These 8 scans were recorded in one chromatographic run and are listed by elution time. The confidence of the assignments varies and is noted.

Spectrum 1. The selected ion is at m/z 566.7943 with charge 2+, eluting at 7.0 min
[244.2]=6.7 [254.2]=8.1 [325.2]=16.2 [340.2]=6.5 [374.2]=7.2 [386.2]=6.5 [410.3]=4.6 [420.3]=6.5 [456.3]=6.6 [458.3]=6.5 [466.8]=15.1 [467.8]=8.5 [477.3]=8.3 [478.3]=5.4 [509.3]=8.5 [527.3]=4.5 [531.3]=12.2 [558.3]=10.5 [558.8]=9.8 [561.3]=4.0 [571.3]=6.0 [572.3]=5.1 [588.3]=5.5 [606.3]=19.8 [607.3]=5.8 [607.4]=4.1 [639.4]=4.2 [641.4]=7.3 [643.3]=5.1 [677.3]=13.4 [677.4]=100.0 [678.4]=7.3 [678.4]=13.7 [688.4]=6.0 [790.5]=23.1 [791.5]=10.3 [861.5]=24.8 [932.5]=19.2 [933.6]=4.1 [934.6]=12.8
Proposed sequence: EAAAIAEGK(cm)SK (65%); or EAAAIAEGKSK(cm) (5%)
Peak labels for the leading candidate:
[244.2]=6.7[a3] [254.2]=8.1[b3-H2O] [325.2]=16.2[b4-H2O] [340.2]=6.5[?] [374.2]=7.2[?] [386.2]=6.5[?] [410.3]=4.6[?] [420.3]=6.5[y3] [456.3]=6.6[b5] [458.3]=6.5[?] [466.8]=15.1[y9++] [467.8]=8.5[?] [477.3]=8.3[y4] [478.3]=5.4[?] [509.3]=8.5[b6-H2O] [527.3]=4.5[b6] [531.3]=12.2[?] [558.3]=10.5[?] [558.8]=9.8[?] [561.3]=4.0[?] [571.3]=6.0[?] [572.3]=5.1[?] [588.3]=5.5[y5-H2O] [606.3]=19.8[y5] [607.3]=5.8[y5 isotope] [607.4]=4.1[?] [639.4]=4.2[b7-NH3] [641.4]=7.3[?] [643.3]=5.1[?] [677.3]=13.4[?] [677.4]=100.0[y6] [678.4]=7.3[y6 isotope] [678.4]=13.7[?] [688.4]=6.0[?] [790.5]=23.1[y7] [791.5]=10.3[y7 isotope] [861.5]=24.8[y8] [932.5]=19.2[y9] [933.6]=4.1[y9 isotope] [934.6]=12.8[?]

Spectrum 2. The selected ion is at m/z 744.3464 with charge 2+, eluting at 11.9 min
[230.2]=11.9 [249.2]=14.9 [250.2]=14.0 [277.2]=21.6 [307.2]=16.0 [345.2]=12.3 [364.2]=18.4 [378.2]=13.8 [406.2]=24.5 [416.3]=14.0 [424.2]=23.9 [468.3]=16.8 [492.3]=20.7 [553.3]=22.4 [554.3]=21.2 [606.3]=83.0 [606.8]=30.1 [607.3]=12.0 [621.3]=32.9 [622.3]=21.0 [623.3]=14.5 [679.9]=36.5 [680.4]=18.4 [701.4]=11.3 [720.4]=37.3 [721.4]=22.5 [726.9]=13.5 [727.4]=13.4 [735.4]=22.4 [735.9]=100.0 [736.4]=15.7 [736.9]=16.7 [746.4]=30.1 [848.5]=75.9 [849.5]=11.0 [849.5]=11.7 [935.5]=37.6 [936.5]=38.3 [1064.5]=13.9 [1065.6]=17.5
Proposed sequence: EFFESGAVEK(cam)C(cam)K (65%); or EFFESGAVEKC(cam)K(cam) (5%)
Peak labels for the leading candidate:
[230.2]=11.9[?] [249.2]=14.9[a2] [250.2]=14.0[?] [277.2]=21.6[b2] [307.2]=16.0[y2] [345.2]=12.3[?] [364.2]=18.4[?] [378.2]=13.8[?] [406.2]=24.5[b3-H2O] [416.3]=14.0[?] [424.2]=23.9[b3] [468.3]=16.8[y8++] [492.3]=20.7[y3] [553.3]=22.4[b4] [554.3]=21.2[?] [606.3]=83.0[y10++] [606.8]=30.1[?] [607.3]=12.0[?] [621.3]=32.9[y4] [622.3]=21.0[?] [623.3]=14.5[?] [679.9]=36.5[y11++] [680.4]=18.4[?] [701.4]=11.3[?] [720.4]=37.3[y5] [721.4]=22.5[y5 isotope] [726.9]=13.5[?] [727.4]=13.4[?] [735.4]=22.4[prec-H2O++] [735.9]=100.0[?] [736.4]=15.7[?] [736.9]=16.7[?] [746.4]=30.1[?] [848.5]=75.9[y7] [849.5]=11.0[?] [849.5]=11.7[?] [935.5]=37.6[y8] [936.5]=38.3[?] [1064.5]=13.9[y9] [1065.6]=17.5[?]

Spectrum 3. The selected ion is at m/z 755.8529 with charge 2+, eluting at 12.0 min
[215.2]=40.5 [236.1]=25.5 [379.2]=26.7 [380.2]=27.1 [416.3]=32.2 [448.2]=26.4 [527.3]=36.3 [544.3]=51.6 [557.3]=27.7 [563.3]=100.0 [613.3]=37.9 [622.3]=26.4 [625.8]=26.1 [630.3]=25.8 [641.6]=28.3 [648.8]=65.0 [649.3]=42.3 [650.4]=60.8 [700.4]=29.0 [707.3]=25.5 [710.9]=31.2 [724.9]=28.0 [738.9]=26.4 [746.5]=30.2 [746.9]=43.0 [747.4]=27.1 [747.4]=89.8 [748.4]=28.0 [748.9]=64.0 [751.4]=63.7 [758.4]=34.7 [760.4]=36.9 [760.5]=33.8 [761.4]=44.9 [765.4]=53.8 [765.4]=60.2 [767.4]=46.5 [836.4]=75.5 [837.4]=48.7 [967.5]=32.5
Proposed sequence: TLSNQMADSAGLM(ox)R (99%)
Modifications: oxidation on M13
Precursor error: -0.2 ppm
Bonds covered: 7 of 13
Order not shown by the fragments: T1-L2, S3-N4, A10-R14
Peak labels:
[215.2]=40.5[b2] [236.1]=25.5[?] [379.2]=26.7[?] [380.2]=27.1[?] [416.3]=32.2[b4] [448.2]=26.4[?] [527.3]=36.3[b5-NH3] [544.3]=51.6[b5] [557.3]=27.7[?] [563.3]=100.0[y5] [613.3]=37.9[?] [622.3]=26.4[?] [625.8]=26.1[?] [630.3]=25.8[?] [641.6]=28.3[?] [648.8]=65.0[y12++] [649.3]=42.3[?] [650.4]=60.8[y6] [700.4]=29.0[?] [707.3]=25.5[?] [710.9]=31.2[?] [724.9]=28.0[?] [738.9]=26.4[?] [746.5]=30.2[?] [746.9]=43.0[prec-H2O++] [747.4]=27.1[?] [747.4]=89.8[?] [748.4]=28.0[?] [748.9]=64.0[?] [751.4]=63.7[?] [758.4]=34.7[?] [760.4]=36.9[?] [760.5]=33.8[?] [761.4]=44.9[?] [765.4]=53.8[?] [765.4]=60.2[y7] [767.4]=46.5[?] [836.4]=75.5[y8] [837.4]=48.7[y8 isotope] [967.5]=32.5[y9]

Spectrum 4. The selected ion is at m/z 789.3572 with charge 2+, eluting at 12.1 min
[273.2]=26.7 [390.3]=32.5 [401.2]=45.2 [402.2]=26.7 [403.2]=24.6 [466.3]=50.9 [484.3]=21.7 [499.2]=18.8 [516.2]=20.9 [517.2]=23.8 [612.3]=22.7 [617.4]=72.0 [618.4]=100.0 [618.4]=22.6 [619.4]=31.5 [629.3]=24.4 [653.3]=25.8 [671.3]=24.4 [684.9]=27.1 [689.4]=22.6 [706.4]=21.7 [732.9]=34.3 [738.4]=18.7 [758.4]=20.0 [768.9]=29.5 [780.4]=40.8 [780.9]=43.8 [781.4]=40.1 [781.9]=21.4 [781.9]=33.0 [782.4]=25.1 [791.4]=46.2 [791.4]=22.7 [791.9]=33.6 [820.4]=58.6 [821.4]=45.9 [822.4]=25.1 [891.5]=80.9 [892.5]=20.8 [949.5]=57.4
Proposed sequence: NSAQDLEN(deam)SPMSVGK (65%)
Peak labels:
[273.2]=26.7[b3] [390.3]=32.5[y4] [401.2]=45.2[b4] [402.2]=26.7[?] [403.2]=24.6[?] [466.3]=50.9[?] [484.3]=21.7[?] [499.2]=18.8[b5-NH3] [516.2]=20.9[b5] [517.2]=23.8[?] [612.3]=22.7[b6-NH3] [617.4]=72.0[?] [618.4]=100.0[y6] [618.4]=22.6[?] [619.4]=31.5[?] [629.3]=24.4[b6] [653.3]=25.8[y12++] [671.3]=24.4[?] [684.9]=27.1[?] [689.4]=22.6[?] [706.4]=21.7[?] [732.9]=34.3[?] [738.4]=18.7[?] [758.4]=20.0[b7] [768.9]=29.5[?] [780.4]=40.8[prec-H2O++] [780.9]=43.8[?] [781.4]=40.1[?] [781.9]=21.4[?] [781.9]=33.0[?] [782.4]=25.1[?] [791.4]=46.2[?] [791.4]=22.7[?] [791.9]=33.6[?] [820.4]=58.6[y8] [821.4]=45.9[?] [822.4]=25.1[?] [891.5]=80.9[?] [892.5]=20.8[?] [949.5]=57.4[y9]

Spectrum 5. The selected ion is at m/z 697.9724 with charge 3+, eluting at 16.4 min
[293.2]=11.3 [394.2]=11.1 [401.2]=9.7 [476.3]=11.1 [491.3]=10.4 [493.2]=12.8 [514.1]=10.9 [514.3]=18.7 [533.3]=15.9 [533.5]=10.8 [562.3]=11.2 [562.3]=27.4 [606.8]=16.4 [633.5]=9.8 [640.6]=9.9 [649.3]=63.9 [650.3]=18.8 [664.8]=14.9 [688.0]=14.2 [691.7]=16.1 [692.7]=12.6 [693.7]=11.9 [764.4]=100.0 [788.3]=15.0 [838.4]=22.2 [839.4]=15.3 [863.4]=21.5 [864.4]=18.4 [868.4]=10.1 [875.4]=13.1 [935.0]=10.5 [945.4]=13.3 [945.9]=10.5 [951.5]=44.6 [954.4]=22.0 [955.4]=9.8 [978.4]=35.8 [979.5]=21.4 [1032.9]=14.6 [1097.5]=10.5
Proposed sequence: IAESLDANLYDVDSSNEGR, carrying an aluminium ion in place of three protons (+23.958 Da) at an undetermined site (90%)
Peak labels:
[293.2]=11.3[?] [394.2]=11.1[?] [401.2]=9.7[b4] [476.3]=11.1[b9++] [491.3]=10.4[?] [493.2]=12.8[?] [514.1]=10.9[?] [514.3]=18.7[b5] [533.3]=15.9[?] [533.5]=10.8[?] [562.3]=11.2[?] [562.3]=27.4[y5] [606.8]=16.4[?] [633.5]=9.8[?] [640.6]=9.9[?] [649.3]=63.9[y6] [650.3]=18.8[y6 isotope] [664.8]=14.9[b12++] [688.0]=14.2[?] [691.7]=16.1[?] [692.7]=12.6[?] [693.7]=11.9[?] [764.4]=100.0[y7] [788.3]=15.0[?] [838.4]=22.2[b8] [839.4]=15.3[b8 isotope] [863.4]=21.5[y8] [864.4]=18.4[?] [868.4]=10.1[?] [875.4]=13.1[?] [935.0]=10.5[?] [945.4]=13.3[y17-H2O++] [945.9]=10.5[?] [951.5]=44.6[b9] [954.4]=22.0[y17++] [955.4]=9.8[?] [978.4]=35.8[y9] [979.5]=21.4[y9 isotope] [1032.9]=14.6[?] [1097.5]=10.5[?]

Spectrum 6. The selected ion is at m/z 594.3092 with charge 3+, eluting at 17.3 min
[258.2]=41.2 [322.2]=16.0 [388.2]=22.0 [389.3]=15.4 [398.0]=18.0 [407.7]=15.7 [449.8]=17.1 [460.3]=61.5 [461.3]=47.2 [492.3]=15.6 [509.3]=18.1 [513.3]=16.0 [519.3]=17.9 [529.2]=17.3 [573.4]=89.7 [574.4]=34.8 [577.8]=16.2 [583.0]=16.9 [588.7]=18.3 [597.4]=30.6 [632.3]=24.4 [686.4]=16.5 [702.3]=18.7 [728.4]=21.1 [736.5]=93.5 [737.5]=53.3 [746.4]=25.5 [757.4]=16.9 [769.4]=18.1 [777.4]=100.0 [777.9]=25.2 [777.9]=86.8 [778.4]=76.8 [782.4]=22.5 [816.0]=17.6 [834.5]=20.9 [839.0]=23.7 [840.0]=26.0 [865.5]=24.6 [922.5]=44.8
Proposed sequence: NLVK(cm)TMNGEYIALEK (70%)
Peak labels:
[258.2]=41.2[y2-H2O] [322.2]=16.0[?] [388.2]=22.0[?] [389.3]=15.4[y3] [398.0]=18.0[?] [407.7]=15.7[?] [449.8]=17.1[b8-H2O++] [460.3]=61.5[y4] [461.3]=47.2[?] [492.3]=15.6[?] [509.3]=18.1[?] [513.3]=16.0[b4] [519.3]=17.9[?] [529.2]=17.3[?] [573.4]=89.7[y5] [574.4]=34.8[y5 isotope] [577.8]=16.2[?] [583.0]=16.9[?] [588.7]=18.3[prec-H2O+++] [597.4]=30.6[b5-NH3] [632.3]=24.4[?] [686.4]=16.5[?] [702.3]=18.7[?] [728.4]=21.1[?] [736.5]=93.5[y6] [737.5]=53.3[y6 isotope] [746.4]=25.5[?] [757.4]=16.9[?] [769.4]=18.1[?] [777.4]=100.0[y13++] [777.9]=25.2[?] [777.9]=86.8[?] [778.4]=76.8[?] [782.4]=22.5[?] [816.0]=17.6[?] [834.5]=20.9[?] [839.0]=23.7[?] [840.0]=26.0[?] [865.5]=24.6[y7] [922.5]=44.8[y8]

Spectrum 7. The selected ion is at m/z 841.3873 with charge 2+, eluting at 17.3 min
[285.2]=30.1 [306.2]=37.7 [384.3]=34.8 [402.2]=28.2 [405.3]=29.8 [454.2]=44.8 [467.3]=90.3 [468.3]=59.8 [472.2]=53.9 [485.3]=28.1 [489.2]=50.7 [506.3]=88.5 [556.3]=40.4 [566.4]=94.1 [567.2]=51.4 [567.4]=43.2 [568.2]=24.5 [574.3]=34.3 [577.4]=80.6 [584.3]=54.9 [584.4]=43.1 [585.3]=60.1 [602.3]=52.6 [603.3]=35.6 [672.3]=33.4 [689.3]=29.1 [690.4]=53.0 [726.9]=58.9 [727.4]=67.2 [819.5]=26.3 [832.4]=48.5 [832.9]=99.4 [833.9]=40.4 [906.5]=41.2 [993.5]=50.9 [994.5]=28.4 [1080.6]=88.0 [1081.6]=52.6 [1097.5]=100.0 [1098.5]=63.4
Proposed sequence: DNN(deam)GSISSSELATVMR (90%)
Modifications: deamidation on N3
Precursor error: -1.4 ppm
Bonds covered: 12 of 15
Order not shown by the fragments: D1-N2, N3-G4, M15-R16
Peak labels:
[285.2]=30.1[?] [306.2]=37.7[y2] [384.3]=34.8[?] [402.2]=28.2[b4] [405.3]=29.8[y3] [454.2]=44.8[?] [467.3]=90.3[?] [468.3]=59.8[?] [472.2]=53.9[b5-NH3] [485.3]=28.1[?] [489.2]=50.7[b5] [506.3]=88.5[y4] [556.3]=40.4[?] [566.4]=94.1[?] [567.2]=51.4[?] [567.4]=43.2[?] [568.2]=24.5[?] [574.3]=34.3[a6] [577.4]=80.6[y5] [584.3]=54.9[b6-H2O] [584.4]=43.1[?] [585.3]=60.1[b6-NH3] [602.3]=52.6[b6] [603.3]=35.6[?] [672.3]=33.4[b7-NH3] [689.3]=29.1[b7] [690.4]=53.0[y6] [726.9]=58.9[y14++] [727.4]=67.2[?] [819.5]=26.3[y7] [832.4]=48.5[prec-H2O++] [832.9]=99.4[?] [833.9]=40.4[?] [906.5]=41.2[y8] [993.5]=50.9[y9] [994.5]=28.4[y9 isotope] [1080.6]=88.0[y10] [1081.6]=52.6[y10 isotope] [1097.5]=100.0[?] [1098.5]=63.4[?]

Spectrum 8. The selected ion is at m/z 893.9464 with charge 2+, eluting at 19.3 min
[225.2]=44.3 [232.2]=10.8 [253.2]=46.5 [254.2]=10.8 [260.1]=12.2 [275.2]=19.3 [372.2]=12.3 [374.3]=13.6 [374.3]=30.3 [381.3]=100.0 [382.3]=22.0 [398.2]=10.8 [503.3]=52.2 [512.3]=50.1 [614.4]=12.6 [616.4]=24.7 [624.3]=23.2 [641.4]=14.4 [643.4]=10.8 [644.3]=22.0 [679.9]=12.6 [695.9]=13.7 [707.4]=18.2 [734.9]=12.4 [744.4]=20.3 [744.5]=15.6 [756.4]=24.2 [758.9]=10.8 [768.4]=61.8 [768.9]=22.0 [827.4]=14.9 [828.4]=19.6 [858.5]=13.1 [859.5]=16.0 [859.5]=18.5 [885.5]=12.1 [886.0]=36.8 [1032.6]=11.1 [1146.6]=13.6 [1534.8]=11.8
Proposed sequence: (+26)-LIQMEDATDQIEVQK (90%)
Modifications: an acetaldehyde adduct on the N-terminus
Precursor error: -2.0 ppm
Bonds covered: 12 of 14
Order not shown by the fragments: L1-I2, Q14-K15
Peak labels:
[225.2]=44.3[a2] [232.2]=10.8[?] [253.2]=46.5[b2] [254.2]=10.8[?] [260.1]=12.2[?] [275.2]=19.3[y2] [372.2]=12.3[?] [374.3]=13.6[?] [374.3]=30.3[y3] [381.3]=100.0[b3] [382.3]=22.0[b3 isotope] [398.2]=10.8[?] [503.3]=52.2[y4] [512.3]=50.1[b4] [614.4]=12.6[?] [616.4]=24.7[y5] [624.3]=23.2[b5-NH3] [641.4]=14.4[b5] [643.4]=10.8[?] [644.3]=22.0[?] [679.9]=12.6[?] [695.9]=13.7[?] [707.4]=18.2[?] [734.9]=12.4[?] [744.4]=20.3[y6] [744.5]=15.6[?] [756.4]=24.2[b6] [758.9]=10.8[y13-H2O++] [768.4]=61.8[?] [768.9]=22.0[?] [827.4]=14.9[b7] [828.4]=19.6[?] [858.5]=13.1[?] [859.5]=16.0[?] [859.5]=18.5[y7] [885.5]=12.1[?] [886.0]=36.8[?] [1032.6]=11.1[?] [1146.6]=13.6[y10] [1534.8]=11.8[y13]

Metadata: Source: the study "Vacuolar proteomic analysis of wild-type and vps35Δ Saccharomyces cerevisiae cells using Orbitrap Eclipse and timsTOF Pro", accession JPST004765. Material from Saccharomyces cerevisiae was analysed. The sample: strain: BY4741; material: isolated vacuoles; genotype: vps35 deletion; time: stationary phase. The proteins underwent trypsin digestion. MS2 resolution: low (0.5 m/z tolerance).